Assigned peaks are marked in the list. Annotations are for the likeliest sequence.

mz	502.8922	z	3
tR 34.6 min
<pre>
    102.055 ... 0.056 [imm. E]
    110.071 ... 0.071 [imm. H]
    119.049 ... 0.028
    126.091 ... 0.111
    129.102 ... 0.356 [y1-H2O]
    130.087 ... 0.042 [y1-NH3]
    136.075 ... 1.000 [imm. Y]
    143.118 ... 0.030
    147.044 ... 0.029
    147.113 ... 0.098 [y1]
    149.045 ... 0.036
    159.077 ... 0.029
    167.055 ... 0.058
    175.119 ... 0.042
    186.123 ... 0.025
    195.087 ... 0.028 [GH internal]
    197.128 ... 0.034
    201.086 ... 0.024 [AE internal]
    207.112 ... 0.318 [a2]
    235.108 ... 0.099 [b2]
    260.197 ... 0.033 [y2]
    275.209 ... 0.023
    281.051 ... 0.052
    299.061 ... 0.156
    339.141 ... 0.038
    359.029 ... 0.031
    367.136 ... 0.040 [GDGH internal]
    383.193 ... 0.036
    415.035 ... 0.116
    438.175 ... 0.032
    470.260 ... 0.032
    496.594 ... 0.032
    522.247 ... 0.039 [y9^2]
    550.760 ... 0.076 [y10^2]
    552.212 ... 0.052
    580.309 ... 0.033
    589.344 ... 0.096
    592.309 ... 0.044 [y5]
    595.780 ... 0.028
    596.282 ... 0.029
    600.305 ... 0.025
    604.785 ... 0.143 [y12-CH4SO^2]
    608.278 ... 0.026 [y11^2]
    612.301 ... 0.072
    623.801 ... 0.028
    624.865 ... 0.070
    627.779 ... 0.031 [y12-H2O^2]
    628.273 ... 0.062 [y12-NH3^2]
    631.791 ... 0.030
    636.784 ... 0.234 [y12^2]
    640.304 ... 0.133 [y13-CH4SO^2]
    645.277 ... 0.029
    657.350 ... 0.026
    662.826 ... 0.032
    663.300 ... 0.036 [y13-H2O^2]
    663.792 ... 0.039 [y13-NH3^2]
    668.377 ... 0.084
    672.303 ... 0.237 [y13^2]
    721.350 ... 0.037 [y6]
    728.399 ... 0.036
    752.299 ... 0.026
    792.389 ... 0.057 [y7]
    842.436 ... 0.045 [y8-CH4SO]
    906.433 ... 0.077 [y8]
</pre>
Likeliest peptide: YAGDGHNAEANM[+15.9949]LK
Posterior probability: 0.99
Monoisotopic mass: 1505.6569 Da | Bond coverage: 11 of 13 | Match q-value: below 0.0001 | Observed mass: 1505.655 Da | Order not shown by the fragments: A10-M12

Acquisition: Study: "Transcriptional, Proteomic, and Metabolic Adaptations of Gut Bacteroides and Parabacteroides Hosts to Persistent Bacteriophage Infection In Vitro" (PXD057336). Enzyme: trypsin. The instrument in this experiment was Orbitrap Exploris 480; ions were fragmented by HCD.